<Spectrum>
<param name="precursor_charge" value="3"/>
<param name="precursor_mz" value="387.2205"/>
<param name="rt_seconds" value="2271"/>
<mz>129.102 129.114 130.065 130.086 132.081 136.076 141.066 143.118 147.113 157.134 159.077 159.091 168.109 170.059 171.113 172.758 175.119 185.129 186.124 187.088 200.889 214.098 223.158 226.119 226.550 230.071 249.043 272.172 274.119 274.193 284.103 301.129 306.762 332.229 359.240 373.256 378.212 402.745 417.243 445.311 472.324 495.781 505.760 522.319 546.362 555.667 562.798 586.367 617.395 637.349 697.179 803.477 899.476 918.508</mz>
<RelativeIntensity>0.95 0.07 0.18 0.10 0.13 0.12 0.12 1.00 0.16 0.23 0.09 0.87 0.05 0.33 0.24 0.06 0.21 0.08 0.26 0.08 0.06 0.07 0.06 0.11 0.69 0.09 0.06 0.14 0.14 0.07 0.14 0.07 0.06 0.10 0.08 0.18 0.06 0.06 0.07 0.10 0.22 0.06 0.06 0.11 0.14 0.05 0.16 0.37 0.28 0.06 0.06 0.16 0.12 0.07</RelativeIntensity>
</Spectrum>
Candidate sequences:
* AVADWATLGKK (prob. 0.99)
Backbone bonds with an ion: 8 of 10; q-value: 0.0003; Neutral mass: 1158.640 Da
Interpreted peaks:
- 129.102: y1-18
- 130.086: y1-17
- 143.118: a2
- 147.113: y1
- 159.091: imm. W
- 171.113: b2
- 223.158: y4^2+
- 332.229: y3
- 445.311: y4
- 546.362: y5
- 617.395: y6
- 803.477: y7
- 918.508: y8

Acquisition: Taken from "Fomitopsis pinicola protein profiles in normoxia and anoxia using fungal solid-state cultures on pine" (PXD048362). The analysed material came from Fomitopsis pinicola. The protease here was trypsin. Analysis was carried out on Orbitrap Exploris 480.